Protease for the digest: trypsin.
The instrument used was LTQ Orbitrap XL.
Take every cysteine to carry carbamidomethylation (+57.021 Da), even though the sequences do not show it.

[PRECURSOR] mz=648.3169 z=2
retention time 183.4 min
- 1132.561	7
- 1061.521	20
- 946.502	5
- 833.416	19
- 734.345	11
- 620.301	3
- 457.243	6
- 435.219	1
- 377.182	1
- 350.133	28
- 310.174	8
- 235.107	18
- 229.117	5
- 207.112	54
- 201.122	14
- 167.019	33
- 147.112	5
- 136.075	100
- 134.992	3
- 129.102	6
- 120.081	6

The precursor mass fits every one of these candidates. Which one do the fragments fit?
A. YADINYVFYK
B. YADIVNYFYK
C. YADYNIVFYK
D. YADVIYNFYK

B, namely YADIVNYFYK.

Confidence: 99%
Marked peaks: 120.081 = imm(F), 129.102 = y(1)-H2O+, 136.075 = imm(Y), 147.112 = y(1)+, 201.122 = internal-DI-CO, 207.112 = a(2)+, 229.117 = internal-DI, 235.107 = b(2)+, 310.174 = y(2)+, 350.133 = b(3)+, 377.182 = internal-VNY, 457.243 = y(3)+, 620.301 = y(4)+, 734.345 = y(5)+, 833.416 = y(6)+, 946.502 = y(7)+, 1061.521 = y(8)+, 1132.561 = y(9)+